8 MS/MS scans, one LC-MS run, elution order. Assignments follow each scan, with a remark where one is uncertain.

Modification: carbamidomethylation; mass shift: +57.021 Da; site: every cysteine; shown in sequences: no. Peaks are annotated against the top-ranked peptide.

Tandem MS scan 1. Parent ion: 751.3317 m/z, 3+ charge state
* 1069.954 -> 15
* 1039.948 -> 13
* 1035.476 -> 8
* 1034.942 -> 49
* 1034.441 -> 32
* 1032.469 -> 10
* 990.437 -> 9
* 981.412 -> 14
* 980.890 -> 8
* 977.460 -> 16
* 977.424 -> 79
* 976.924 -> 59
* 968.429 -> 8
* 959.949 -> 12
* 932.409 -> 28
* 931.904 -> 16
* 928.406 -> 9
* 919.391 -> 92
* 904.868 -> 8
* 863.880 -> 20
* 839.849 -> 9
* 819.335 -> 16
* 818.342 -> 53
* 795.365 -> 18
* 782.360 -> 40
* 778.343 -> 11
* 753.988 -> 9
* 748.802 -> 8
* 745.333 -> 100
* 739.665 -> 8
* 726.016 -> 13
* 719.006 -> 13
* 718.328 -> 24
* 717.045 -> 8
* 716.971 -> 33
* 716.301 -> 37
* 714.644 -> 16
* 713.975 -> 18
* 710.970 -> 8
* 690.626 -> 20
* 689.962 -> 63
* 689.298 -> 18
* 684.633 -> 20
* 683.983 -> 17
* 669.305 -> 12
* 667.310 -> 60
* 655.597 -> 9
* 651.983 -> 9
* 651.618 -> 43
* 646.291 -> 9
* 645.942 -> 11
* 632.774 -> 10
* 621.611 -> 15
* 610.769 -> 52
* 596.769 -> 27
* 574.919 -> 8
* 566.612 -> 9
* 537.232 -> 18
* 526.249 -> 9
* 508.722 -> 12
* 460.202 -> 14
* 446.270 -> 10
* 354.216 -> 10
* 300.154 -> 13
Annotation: y4 at 446.270 | y5 +Y[Phospho] at 689.298 | y6 +E at 818.342 | y7 +T at 919.391 | y7^2+ at 460.202 | y8 +L at 1032.469 | y11^2+ +TGF at 669.305 | y13^2+ +DH at 795.365 | y14^2+ +H at 863.880 | y15^2+ +E at 928.406 | y16^2+ +P at 976.924 | y16^3+ at 651.618 | y17^2+ +D at 1034.441 | y17^3+ at 689.962 | y18^2+ +A at 1069.954 | b3 +IAD at 300.154 | b5 +PE at 526.249 | b7 +HD at 778.343 | b9^2+ +HT at 508.722 | b10^2+ +G at 537.232 | b11^2+ +F at 610.769 | b12^2+ +L at 667.310 | b14^2+ +TE at 782.360 | y16-17^2+ at 968.429 | precursor-18^3+ at 745.333 | y16^2+ isotope at 977.424 | y17^2+ isotope at 1034.942
Peptide: IADPEHDHTGFLTEY[Phospho]VATR
ID confidence: 99%
Alternative assignments: nothing close
Monoisotopic mass: 2250.9947 Da | Precursor mass error: -9.5 ppm | Matched intensity: 64% | Precursor neutral mass: 2250.973 Da

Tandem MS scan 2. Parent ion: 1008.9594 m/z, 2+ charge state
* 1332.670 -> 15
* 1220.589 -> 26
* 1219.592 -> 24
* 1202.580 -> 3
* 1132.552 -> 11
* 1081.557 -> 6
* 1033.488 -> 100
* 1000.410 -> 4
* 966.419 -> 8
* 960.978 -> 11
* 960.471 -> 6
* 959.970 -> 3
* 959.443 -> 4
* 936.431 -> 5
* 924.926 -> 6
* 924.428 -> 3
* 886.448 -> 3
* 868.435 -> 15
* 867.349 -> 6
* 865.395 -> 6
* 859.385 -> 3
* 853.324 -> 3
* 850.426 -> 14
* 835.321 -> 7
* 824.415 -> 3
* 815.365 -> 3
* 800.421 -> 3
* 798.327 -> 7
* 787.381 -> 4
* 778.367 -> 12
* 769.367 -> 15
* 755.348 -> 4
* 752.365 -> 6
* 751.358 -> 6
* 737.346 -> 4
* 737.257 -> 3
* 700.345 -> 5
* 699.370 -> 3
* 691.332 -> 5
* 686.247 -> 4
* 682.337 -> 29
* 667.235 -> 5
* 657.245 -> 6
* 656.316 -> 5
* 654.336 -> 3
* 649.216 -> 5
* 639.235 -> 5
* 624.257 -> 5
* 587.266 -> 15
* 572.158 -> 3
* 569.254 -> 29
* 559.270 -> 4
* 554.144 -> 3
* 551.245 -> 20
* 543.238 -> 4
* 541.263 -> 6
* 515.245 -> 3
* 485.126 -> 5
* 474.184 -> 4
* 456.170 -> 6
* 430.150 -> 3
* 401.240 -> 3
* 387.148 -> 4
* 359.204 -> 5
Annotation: y3 +PSR at 359.204 | y7 at 691.332 | y8 +S at 778.367 | y9 +S at 865.395 | y10 +A at 936.431 | y11 +P at 1033.488 | y12 +V at 1132.552 | y13 +S at 1219.592 | y14 +I at 1332.670 | b4 at 485.126 | b5 +S at 572.158 | b7 +II at 798.327 | b4-98 at 387.148 | b5-98 at 474.184 | b5-18 at 554.144 | b6-98 at 587.266 | b6-18 at 667.235 | b7-98 at 700.345 | b8-98 at 787.381 | b8-18 at 867.349 | b9-98 at 886.448 | b9-18 at 966.419 | precursor-98^2+ at 959.970 | SIIS internal at 401.240 | precursor-98^2+ isotope at 960.471 | precursor-98^2+ 2nd isotope at 960.978 | y13 isotope at 1220.589
Peptide: TS[Phospho]SESIISVPASSTSGSPSR
ID confidence: 65%
Alternative assignments: TSS[Phospho]ESIISVPASSTSGSPSR, 25%; T[Phospho]SSESIISVPASSTSGSPSR, 5%
Precursor neutral mass: 2015.904 Da

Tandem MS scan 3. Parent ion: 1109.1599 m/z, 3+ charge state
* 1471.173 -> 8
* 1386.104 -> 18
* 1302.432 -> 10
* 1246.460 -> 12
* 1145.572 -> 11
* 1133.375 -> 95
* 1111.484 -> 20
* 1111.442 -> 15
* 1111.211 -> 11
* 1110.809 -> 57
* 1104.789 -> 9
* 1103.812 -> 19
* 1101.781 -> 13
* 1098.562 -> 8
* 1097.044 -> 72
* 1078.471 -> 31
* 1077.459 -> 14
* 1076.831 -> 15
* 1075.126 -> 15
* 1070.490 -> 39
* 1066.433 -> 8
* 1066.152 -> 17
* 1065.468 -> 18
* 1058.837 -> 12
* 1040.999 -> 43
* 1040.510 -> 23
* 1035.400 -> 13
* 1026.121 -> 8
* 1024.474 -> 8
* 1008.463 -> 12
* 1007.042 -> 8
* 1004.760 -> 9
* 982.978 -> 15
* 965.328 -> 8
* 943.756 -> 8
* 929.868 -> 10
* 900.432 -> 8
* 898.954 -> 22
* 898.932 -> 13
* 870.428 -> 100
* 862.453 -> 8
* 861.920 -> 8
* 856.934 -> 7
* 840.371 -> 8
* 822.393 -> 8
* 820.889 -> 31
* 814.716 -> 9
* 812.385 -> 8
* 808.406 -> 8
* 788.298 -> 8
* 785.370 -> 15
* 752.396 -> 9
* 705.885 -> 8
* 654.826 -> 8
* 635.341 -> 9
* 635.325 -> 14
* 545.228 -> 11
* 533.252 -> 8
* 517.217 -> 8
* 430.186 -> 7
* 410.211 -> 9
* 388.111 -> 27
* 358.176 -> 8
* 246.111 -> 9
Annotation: y3 +TS[Phospho]T at 388.111 | y10 at 1133.375 | y11 +I at 1246.460 | b5 at 635.341 | b14^2+ at 785.370 | b15^2+ +A at 820.889 | b16^2+ +V at 870.428 | b17^2+ +G at 898.954 | b19^2+ +PA at 982.978 | b20^2+ +D at 1040.510 | b21^2+ +I at 1097.044 | b22^2+ +P at 1145.572 | y10-98 at 1035.400 | b12-18^2+ at 654.826 | b15-17^2+ at 812.385 | b16-17^2+ at 861.920
Peptide: KYTELPHGAISEDQAVGPADIPCDSTGQTS[Phospho]T
ID confidence: 35%
Alternative assignments: KYTELPHGAISEDQAVGPADIPCDSTGQT[Phospho]ST, 25%; KYTELPHGAISEDQAVGPADIPCDSTGQTST[Phospho], 20%; KYTELPHGAISEDQAVGPADIPCDS[Phospho]TGQTST, 5%
Precursor neutral mass: 3324.458 Da

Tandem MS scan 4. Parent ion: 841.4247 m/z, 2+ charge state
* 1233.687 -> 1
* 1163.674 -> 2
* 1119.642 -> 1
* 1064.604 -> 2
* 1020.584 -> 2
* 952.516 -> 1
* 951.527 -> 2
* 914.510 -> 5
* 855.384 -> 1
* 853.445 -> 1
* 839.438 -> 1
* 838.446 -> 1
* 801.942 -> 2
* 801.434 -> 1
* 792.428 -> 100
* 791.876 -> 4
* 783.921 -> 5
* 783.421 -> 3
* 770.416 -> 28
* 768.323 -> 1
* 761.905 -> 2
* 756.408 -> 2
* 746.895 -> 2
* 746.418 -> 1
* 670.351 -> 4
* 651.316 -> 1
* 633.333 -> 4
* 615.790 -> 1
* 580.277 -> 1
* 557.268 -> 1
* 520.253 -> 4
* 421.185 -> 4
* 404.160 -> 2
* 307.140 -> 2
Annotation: y2 +CK at 307.140 | y3 +N at 421.185 | y4 +V at 520.253 | y5 +L at 633.333 | y6 +L at 746.418 | y8 +PA at 914.510 | b6 at 768.323 | y3-17 at 404.160 | b5-98 at 557.268 | b6-98 at 670.351 | b8-98 at 838.446 | b9-98 at 951.527 | b10-98 at 1064.604 | b11-98 at 1163.674 | precursor-98^2+ at 792.428
Peptide: TS[Phospho]RTEIPALLVNCK
ID confidence: 35%
Alternative assignments: TSRT[Phospho]EIPALLVNCK, 30%; T[Phospho]SRTEIPALLVNCK, 30%
Precursor neutral mass: 1680.835 Da

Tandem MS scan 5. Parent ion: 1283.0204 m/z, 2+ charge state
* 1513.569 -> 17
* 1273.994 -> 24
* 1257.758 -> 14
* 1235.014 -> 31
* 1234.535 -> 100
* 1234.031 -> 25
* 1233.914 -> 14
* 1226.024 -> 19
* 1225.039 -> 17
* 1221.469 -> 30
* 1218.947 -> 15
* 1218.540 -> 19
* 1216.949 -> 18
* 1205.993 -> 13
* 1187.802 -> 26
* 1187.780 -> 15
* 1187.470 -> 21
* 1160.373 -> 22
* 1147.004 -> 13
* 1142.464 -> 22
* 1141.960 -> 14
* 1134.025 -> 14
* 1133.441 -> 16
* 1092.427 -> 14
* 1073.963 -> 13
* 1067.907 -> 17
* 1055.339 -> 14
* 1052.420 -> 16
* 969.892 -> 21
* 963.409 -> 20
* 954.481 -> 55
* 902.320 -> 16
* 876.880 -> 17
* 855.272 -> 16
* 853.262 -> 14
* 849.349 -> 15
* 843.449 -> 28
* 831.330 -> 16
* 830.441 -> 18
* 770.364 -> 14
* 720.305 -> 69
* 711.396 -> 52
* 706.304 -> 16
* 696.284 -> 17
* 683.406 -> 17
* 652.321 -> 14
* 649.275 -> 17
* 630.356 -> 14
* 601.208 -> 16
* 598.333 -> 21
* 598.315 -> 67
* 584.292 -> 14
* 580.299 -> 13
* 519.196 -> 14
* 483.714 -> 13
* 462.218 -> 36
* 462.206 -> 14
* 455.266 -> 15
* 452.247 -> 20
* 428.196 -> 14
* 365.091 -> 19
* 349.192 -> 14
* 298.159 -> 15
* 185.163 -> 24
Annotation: y4 at 462.218 | y6 +EE at 720.305 | y7 +E at 849.349 | y8 +N at 963.409 | y9 +E at 1092.427 | y10 +E at 1221.469 | y12 +YE at 1513.569 | b7 at 696.284 | y7-18 at 831.330 | y20-98^2+ at 1141.960 | b7-98 at 598.315 | b8-98 at 711.396 | b10-98 at 954.481 | precursor-98^2+ at 1234.031 | precursor-18^2+ at 1273.994 | y20-98^2+ isotope at 1142.464
Peptide: ALLS[Phospho]SSGLNEYEEENEEEDAEK
ID confidence: 35%
Alternative assignments: ALLSSS[Phospho]GLNEYEEENEEEDAEK, 30%; ALLSS[Phospho]SGLNEYEEENEEEDAEK, 20%
Precursor neutral mass: 2564.026 Da

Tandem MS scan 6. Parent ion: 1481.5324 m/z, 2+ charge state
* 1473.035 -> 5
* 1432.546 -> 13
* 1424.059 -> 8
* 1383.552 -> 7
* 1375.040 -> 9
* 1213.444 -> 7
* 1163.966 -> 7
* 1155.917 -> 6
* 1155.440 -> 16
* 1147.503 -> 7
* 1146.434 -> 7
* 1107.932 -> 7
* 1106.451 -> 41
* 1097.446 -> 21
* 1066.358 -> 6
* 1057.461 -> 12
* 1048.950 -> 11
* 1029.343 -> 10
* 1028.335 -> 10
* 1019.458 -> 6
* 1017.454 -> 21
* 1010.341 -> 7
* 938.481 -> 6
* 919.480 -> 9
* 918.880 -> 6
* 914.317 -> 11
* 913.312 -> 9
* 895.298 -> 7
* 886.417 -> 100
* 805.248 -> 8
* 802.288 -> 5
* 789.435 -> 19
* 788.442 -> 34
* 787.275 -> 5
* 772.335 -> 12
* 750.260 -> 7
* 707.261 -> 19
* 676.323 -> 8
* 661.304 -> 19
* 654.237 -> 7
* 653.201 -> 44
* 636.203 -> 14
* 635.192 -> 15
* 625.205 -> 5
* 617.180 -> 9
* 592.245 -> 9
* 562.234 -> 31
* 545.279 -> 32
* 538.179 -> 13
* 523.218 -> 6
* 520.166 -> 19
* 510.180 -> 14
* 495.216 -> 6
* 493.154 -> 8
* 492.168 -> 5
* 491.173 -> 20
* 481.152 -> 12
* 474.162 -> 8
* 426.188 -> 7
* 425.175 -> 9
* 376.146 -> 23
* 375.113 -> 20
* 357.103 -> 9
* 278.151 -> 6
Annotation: y3 +T[Phospho]PK at 425.175 | y4 +H at 562.234 | y5 +V at 661.304 | y7 +PQ at 886.417 | y8 +M at 1017.454 | y18^2+ at 1155.440 | b4 at 375.113 | b5 +Y at 538.179 | b6 +D at 653.201 | b7 +P at 750.260 | b8 +Y at 913.312 | b9 +D at 1028.335 | y6-17 at 772.335 | y7-98 at 788.442 | y8-98 at 919.480 | y15-98^2+ at 918.880 | y18-98^2+ at 1106.451 | y18-18^2+ at 1146.434 | y19-98^2+ at 1163.966 | y23-98^2+ at 1375.040 | b4-18 at 357.103 | b5-18 at 520.166 | b6-18 at 635.192 | b8-18 at 895.298 | b9-18 at 1010.341 | a5 at 510.180 | a6 at 625.205 | precursor-98^2+ at 1432.546 | precursor-17^2+ at 1473.035 | YDP internal at 376.146 | DSYD internal at 481.152 | DPYD internal at 491.173 | PYDF internal at 523.218 | b9 isotope at 1029.343
Peptide: DGDSYDPYDFS[Phospho]DTEEEMPQVHT[Phospho]PK
ID confidence: 60%
Alternative assignments: DGDSYDPYDFSDT[Phospho]EEEMPQVHT[Phospho]PK, 35%
Precursor neutral mass: 2961.050 Da

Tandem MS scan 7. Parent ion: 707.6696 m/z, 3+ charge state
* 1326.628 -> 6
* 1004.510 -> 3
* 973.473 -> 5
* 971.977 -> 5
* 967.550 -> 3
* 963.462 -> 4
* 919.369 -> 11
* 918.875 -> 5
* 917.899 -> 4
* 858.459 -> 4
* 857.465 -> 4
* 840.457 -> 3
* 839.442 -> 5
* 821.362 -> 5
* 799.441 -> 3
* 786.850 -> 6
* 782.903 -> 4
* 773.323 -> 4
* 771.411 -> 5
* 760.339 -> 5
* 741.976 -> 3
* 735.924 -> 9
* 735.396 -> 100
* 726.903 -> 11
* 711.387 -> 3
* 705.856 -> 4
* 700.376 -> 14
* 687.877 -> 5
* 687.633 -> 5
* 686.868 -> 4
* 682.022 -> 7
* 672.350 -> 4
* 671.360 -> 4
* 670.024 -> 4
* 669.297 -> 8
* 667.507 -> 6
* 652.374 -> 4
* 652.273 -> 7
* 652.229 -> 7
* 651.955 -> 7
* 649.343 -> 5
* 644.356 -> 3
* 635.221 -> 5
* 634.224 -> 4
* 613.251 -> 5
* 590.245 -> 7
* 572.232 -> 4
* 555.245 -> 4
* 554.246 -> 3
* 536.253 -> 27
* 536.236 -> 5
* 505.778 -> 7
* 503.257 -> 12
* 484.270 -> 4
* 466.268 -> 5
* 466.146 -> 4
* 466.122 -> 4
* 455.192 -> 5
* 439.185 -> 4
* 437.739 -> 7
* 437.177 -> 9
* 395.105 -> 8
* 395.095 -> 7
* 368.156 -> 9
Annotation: y4 at 466.268 | y6 +SF at 700.376 | y7 +V at 799.441 | y9^2+ +PA at 484.270 | y13^2+ at 686.868 | y14^2+ +P at 735.396 | b4 at 395.095 | b7 +ASV at 652.229 | b5-98 at 368.156 | b6-98 at 455.192 | b7-18 at 634.224 | PPPPN internal at 503.257
Peptide: [Acetyl]-S[Phospho]AGGASVPPPPNPAVSFPPPR
ID confidence: 85%
Alternative assignments: nothing close
Monoisotopic mass: 2120.0092 Da | Precursor mass error: -10.5 ppm | Matched intensity: 37% | Precursor neutral mass: 2119.987 Da

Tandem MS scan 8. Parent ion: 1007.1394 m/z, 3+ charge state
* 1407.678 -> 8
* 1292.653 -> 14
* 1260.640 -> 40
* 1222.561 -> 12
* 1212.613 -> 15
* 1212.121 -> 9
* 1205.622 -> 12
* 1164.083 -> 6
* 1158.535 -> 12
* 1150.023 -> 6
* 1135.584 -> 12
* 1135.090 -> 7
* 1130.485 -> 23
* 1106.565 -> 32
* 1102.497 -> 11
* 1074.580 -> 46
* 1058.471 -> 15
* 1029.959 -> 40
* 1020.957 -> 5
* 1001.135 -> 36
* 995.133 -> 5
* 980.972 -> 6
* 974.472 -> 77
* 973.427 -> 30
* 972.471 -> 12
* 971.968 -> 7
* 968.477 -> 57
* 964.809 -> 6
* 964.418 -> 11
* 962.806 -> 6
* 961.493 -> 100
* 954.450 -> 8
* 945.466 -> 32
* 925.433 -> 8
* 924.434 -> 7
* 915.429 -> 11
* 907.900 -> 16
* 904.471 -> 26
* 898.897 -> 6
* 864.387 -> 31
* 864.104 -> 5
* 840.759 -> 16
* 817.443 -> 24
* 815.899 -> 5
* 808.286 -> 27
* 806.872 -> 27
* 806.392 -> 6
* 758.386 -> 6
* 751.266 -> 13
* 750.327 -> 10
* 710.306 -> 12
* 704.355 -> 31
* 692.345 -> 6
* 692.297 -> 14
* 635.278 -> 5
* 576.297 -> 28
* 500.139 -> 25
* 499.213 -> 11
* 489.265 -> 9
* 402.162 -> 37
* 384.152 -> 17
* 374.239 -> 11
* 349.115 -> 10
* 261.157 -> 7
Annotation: y2 +NK at 261.157 | y3 +L at 374.239 | y4 +D at 489.265 | y5 +S at 576.297 | y6 +Q at 704.355 | y7 +L at 817.443 | y8 +S at 904.471 | y9 +G at 961.493 | y10 +L at 1074.580 | y11 +M at 1205.622 | y12 +S at 1292.653 | y13 +D at 1407.678 | y18^2+ at 945.466 | y21^2+ +PPK at 1106.565 | y22^2+ +G at 1135.090 | y24^2+ +PG at 1212.121 | y25^2+ +P at 1260.640 | b5 at 500.139 | b8 +PPG at 751.266 | b9 +G at 808.286 | b12 +PPK at 1130.485 | b16^2+ at 750.327 | b17^2+ +L at 806.872 | b18^2+ +D at 864.387 | b19^2+ +S at 907.900 | b20^2+ +M at 973.427 | b21^2+ +L at 1029.959 | b22^2+ +G at 1058.471 | b24^2+ +SL at 1158.535 | b25^2+ +Q at 1222.561 | y15-18^2+ at 815.899 | b5-98 at 402.162 | b6-98 at 499.213 | b9-98 at 710.306 | b19-18^2+ at 898.897 | b20-98^2+ at 924.434 | b20-18^2+ at 964.418 | b21-98^2+ at 980.972 | b21-18^2+ at 1020.957 | b24-17^2+ at 1150.023 | a12 at 1102.497 | precursor-98^3+ at 974.472 | precursor-18^3+ at 1001.135 | y22^2+ isotope at 1135.584 | y24^2+ isotope at 1212.613
Peptide: T[Phospho]GSSSPPGGPPKPGSQLDSMLGSLQSDLNK
ID confidence: 35%
Alternative assignments: TGSSS[Phospho]PPGGPPKPGSQLDSMLGSLQSDLNK, 35%; TGS[Phospho]SSPPGGPPKPGSQLDSMLGSLQSDLNK, 15%; TGSS[Phospho]SPPGGPPKPGSQLDSMLGSLQSDLNK, 10%
Precursor neutral mass: 3018.396 Da

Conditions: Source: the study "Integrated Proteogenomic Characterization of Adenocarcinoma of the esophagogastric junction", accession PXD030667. The sample was obtained from Homo sapiens. Proteolysis was carried out with trypsin. MS/MS acquired on autoflex.